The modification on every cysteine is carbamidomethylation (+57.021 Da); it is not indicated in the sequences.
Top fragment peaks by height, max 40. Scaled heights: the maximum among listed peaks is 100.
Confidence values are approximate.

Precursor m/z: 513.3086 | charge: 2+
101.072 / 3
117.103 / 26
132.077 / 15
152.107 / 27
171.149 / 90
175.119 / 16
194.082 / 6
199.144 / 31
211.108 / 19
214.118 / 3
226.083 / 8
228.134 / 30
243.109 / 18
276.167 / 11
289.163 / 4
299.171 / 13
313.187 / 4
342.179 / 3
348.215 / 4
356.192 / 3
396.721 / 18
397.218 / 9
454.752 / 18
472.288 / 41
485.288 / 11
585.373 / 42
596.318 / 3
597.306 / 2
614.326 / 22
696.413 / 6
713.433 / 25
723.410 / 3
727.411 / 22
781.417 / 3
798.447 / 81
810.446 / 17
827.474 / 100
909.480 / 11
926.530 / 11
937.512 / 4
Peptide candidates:
  VVNQIK[Crotonyl]TR (0.99)
Chemical formula: C45H80N14O13 | Precursor mass error: -0.3 ppm | Protein: Elongation factor G (fusA, P0A6N0) | Position in protein: 154-161 | Taxon: Escherichia coli | Observed mass: 1024.603 Da
Annotated peaks:
101.072 / 3 = Q immonium
117.103 / 26 = ?
132.077 / 15 = ?
152.107 / 27 = ?
171.149 / 90 = a2+
175.119 / 16 = y1+
194.082 / 6 = ?
199.144 / 31 = b2+
211.108 / 19 = ?
214.118 / 3 = internal VN
226.083 / 8 = ?
228.134 / 30 = ?
243.109 / 18 = internal NQ
276.167 / 11 = y2+
289.163 / 4 = ?
299.171 / 13 = ?
313.187 / 4 = b3+
342.179 / 3 = internal VNQ
348.215 / 4 = y5-H2O++
356.192 / 3 = internal NQI
396.721 / 18 = ?
397.218 / 9 = ?
454.752 / 18 = ?
472.288 / 41 = y3+
485.288 / 11 = ?
585.373 / 42 = y4+
596.318 / 3 = ?
597.306 / 2 = ?
614.326 / 22 = ?
696.413 / 6 = ?
713.433 / 25 = y5+
723.410 / 3 = ?
727.411 / 22 = ?
781.417 / 3 = ?
798.447 / 81 = ?
810.446 / 17 = y6-NH3+
827.474 / 100 = y6+
909.480 / 11 = ?
926.530 / 11 = ?
937.512 / 4 = ?

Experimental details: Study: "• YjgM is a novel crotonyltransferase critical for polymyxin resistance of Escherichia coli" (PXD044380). Derived from Escherichia coli. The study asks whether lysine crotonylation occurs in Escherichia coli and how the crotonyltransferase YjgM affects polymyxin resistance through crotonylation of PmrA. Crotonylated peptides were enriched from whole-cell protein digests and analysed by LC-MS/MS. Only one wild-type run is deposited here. The protease used was trypsin. Peptides were fragmented with HCD and the spectra were recorded on Q Exactive.